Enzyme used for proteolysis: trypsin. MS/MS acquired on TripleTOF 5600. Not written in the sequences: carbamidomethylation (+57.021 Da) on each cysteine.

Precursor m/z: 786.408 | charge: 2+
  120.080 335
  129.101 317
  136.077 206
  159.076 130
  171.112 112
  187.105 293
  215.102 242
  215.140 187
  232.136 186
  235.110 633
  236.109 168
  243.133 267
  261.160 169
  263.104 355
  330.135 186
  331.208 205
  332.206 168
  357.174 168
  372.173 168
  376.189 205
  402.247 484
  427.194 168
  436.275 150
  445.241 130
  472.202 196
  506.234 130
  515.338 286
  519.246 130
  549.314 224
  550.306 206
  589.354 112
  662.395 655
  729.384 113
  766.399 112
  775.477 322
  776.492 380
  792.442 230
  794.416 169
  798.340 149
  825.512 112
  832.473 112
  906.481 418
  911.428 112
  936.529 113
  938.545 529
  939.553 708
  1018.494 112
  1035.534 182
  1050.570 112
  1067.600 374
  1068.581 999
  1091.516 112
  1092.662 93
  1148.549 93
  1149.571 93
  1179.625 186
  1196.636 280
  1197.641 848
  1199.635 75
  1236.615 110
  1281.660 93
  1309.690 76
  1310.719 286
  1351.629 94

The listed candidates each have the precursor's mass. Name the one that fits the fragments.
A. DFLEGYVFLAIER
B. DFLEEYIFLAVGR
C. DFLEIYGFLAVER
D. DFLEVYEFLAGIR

Candidate B. Compare the matched b and y ions: 5 for A, 12 for B, 5 for C and 5 for D.

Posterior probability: 99%
Peak labels: immonium F (120.080), immonium Y (136.077), y2 (232.136), a2 (235.110), b2 (263.104), y3 (331.208), b3 (376.189), y4 (402.247), y5 (515.338), internal FLEE (519.246), y6 (662.395), y7 (775.477), y8 (938.545), y9-NH3 (1050.570), y9 (1067.600), y10-NH3 (1179.625), y10 (1196.636), y11 (1309.690)